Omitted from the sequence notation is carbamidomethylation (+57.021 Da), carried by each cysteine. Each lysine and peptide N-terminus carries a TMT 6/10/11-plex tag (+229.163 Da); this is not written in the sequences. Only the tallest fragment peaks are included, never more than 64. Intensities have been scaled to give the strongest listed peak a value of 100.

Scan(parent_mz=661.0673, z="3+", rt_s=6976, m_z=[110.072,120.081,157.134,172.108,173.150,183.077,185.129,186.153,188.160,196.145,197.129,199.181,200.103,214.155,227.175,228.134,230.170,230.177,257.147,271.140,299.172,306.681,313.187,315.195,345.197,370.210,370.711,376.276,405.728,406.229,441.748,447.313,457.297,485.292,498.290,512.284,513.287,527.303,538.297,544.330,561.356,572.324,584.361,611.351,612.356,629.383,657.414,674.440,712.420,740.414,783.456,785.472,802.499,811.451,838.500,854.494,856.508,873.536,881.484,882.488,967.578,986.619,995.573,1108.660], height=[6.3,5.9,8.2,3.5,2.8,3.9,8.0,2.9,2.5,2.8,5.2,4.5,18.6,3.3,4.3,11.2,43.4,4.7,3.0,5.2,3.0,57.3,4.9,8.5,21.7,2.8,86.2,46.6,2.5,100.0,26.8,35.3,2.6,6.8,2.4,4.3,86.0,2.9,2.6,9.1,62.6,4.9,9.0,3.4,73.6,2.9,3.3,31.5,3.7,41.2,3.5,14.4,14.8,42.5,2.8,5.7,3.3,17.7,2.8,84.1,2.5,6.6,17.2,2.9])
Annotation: b3 at 513.29; b7 at 882.49; b4 at 612.36; y3 at 561.36; y1 at 376.28; intact tag at 230.17; b6 at 811.45; b5 at 740.41; y2 at 447.31; y4 at 674.44; b1 at 345.20; internal QA at 200.10; y6 at 873.54; b8 at 995.57; y5 at 802.50; y5-NH3 at 785.47; internal VQ at 228.13; y3-NH3 at 544.33; a4 at 584.36; internal AI-CO at 157.13; internal AI at 185.13; a3 at 485.29; y7 at 986.62; a7 at 854.49; internal QAA at 271.14; internal LAQ at 313.19; internal IL-CO at 199.18; internal IL at 227.18; a5 at 712.42; a6 at 783.46; internal QA-CO at 172.11; y6-NH3 at 856.51; y4-NH3 at 657.41; internal AVQ at 299.17; b9 at 1108.66; internal AVQA at 370.21; internal PAVQAA at 538.30; a8 at 967.58
Best hit: DPAVQAAILAQLNAK
How sure: confident
Lower-ranked matches: -
Mods: only the fixed ones
Chemical formula: C83[13C]8H155N21[15N]2O25
Precursor error: +1.4 ppm
Matched intensity: 68%
Bonds covered: 13 of 14
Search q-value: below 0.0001
Protein match: RNA polymerase-associated protein RTF1 homolog (RTF1, Q92541)
Protein's organism: Homo sapiens
Observed mass: 1980.180 Da

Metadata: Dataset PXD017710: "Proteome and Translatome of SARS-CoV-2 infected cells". Source organism: Homo sapiens. Experimental condition: run type: fraction series; material: cells; fraction: 7. enzyme=trypsin. Note that the data were acquired on Q Exactive HF with HCD fragmentation.